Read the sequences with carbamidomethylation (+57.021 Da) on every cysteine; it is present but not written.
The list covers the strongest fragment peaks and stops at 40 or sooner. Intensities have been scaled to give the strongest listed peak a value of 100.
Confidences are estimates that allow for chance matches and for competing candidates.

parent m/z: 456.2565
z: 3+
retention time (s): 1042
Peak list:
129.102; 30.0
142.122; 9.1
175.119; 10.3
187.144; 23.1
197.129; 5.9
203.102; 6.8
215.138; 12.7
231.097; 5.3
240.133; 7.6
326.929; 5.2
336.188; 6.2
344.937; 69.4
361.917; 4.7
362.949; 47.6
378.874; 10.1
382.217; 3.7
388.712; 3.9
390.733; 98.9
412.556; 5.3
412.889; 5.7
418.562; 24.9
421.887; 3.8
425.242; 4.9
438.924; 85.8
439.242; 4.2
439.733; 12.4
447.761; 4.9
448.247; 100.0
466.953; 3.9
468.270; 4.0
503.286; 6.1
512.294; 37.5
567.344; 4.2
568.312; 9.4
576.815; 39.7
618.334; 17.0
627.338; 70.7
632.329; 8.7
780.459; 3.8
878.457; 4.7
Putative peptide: ITEKN[+0.9840]GRVHVGR, very strong, 99%
Modifications: deamidation on N5; Explained intensity: 60%; Cleavages seen: 8 of 11; From protein: YodI (BATR1942_08500, A0ABN3ZCR7); Location: 18-29; Species: Bacillus atrophaeus; Measured neutral mass: 1365.748 Da; Stretches of unproven order: G6-V8, H9-V10
Assigned peaks: y1 175.119, y4 468.270, y7 780.459, y7²⁺ 390.733, y8²⁺ 448.247, y9²⁺ 512.294, y10²⁺ 576.815, y11²⁺ 627.338, y11³⁺ 418.562, b2 215.138, b10²⁺ 568.312, y7-NH3²⁺ 382.217, y8-NH3 878.457, y8-NH3²⁺ 439.733, y11-H2O²⁺ 618.334, b2-H2O 197.129, a2 187.144, internal TE-CO 203.102, internal TE 231.097

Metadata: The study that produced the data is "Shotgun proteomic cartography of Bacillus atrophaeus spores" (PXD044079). This one is from Bacillus atrophaeus ATCC 9372. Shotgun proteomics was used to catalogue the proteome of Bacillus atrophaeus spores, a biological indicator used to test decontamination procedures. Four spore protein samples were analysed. The sample: strain: ATCC 9372; material: spores; extract: SDS-PAGE single band, trypsin digest. Proteins were digested with trypsin. Mass spectrometer: Q Exactive HF.